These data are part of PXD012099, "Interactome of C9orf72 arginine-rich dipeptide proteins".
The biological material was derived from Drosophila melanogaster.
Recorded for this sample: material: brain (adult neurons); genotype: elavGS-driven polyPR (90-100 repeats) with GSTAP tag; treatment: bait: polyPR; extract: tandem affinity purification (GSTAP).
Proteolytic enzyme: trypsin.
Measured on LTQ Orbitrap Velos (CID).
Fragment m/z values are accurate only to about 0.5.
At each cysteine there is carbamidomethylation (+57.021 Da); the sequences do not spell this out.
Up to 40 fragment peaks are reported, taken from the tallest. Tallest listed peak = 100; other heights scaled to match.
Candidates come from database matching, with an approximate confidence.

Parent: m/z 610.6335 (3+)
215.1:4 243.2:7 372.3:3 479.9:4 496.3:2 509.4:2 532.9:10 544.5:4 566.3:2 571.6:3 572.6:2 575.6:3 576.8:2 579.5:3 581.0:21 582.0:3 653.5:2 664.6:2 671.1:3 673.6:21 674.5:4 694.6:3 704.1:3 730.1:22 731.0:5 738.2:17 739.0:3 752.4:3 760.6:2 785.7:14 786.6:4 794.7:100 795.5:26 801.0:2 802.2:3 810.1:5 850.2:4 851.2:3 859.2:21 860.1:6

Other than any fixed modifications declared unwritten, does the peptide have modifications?
Negative.

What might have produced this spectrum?
#1 IEELEEEVEAERQAR, probability 99%

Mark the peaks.
794.7 y13++ | 730.1 y6 or y12++ | 673.6 y11++ | 859.2 y7 | 785.7 y13-NH3++ or y13-H2O++ | 860.1 y7 M+1

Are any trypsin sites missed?
1 (after R12).

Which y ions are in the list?
y7, y11 and y13.

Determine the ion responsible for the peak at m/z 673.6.
At m/z 673.6 the ion is y11++, which denotes the last 11 residues (EEEVEAERQAR), charge 2+.